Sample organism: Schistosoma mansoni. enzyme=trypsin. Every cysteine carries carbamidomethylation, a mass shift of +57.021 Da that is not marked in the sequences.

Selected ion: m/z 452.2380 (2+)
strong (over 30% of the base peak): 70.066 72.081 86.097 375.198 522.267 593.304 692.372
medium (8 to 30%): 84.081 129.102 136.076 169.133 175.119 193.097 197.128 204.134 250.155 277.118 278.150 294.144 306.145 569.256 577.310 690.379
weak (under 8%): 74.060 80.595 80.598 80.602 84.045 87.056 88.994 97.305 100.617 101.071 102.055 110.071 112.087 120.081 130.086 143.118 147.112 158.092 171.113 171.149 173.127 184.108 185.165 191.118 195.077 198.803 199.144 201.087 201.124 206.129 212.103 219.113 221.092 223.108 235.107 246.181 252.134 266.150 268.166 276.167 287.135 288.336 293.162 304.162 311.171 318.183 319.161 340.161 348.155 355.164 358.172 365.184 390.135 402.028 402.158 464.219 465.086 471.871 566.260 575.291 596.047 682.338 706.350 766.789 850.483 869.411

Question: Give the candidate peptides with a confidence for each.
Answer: NPVAFAER (near certain, 99%)

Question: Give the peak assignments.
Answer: 175.119 is y1 | 304.162 is y2 | 375.198 is y3 | 522.267 is y4 | 593.304 is y5 | 692.372 is y6 | 212.103 is b2 | 311.171 is b3 | 158.092 is y1-17 | 287.135 is y2-17 | 358.172 is y3-17 | 575.291 is y5-18 | 195.077 is b2-17 | 293.162 is b3-18 | 294.144 is b3-17 | 365.184 is b4-17 | 87.056 is a1 | 184.108 is a2 | 143.118 is int. VA-28 | 169.133 is int. PV-28 | 171.113 is int. VA | 191.118 is int. AF-28 | 197.128 is int. PV | 201.087 is int. AE | 219.113 is int. AF | 268.166 is int. PVA | 318.183 is int. VAF | 348.155 is int. FAE | 70.066 is Imm-P | 72.081 is Imm-V | 84.045 is Imm-E-18 | 102.055 is Imm-E | 112.087 is Imm-R-17 | 120.081 is Imm-F

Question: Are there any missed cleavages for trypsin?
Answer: Zero missed sites.

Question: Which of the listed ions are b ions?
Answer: b2 and b3.

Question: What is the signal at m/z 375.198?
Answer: Ion y3 is the peak at m/z 375.198: the last 3 residues (AER), charge 1+.